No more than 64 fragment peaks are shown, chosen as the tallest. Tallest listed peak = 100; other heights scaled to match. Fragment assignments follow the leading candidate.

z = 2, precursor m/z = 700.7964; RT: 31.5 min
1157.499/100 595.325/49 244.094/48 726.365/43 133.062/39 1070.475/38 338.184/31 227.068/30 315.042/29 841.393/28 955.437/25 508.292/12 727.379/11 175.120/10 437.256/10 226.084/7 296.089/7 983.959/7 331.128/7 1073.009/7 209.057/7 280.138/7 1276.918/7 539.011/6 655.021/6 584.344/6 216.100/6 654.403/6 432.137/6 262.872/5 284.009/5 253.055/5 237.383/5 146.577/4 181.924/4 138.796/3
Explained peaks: 175.12 y1, 338.18 y2, 437.26 y3, 508.29 y4, 595.33 y5, 726.37 y6, 841.39 y7, 955.44 y8, 1070.48 y9, 1157.50 y10, 244.09 b2, 331.13 b3, 226.08 b2-H2O, 227.07 b2-NH3, 216.10 a2, 432.14 int. SDND
Call: DQSDNDMSAVYR
Reliability: 0.99
Formula: C55H85N17O24S
Calculated monoisotopic mass: 1399.5674 Da
Mass error: +7.7 ppm
Cleavages seen: 10 of 11
Organism: Homo sapiens
Neutral mass: 1399.578 Da
Residues the ladder does not order: D1-Q2

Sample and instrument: organism=Homo sapiens. Fragmentation = HCD.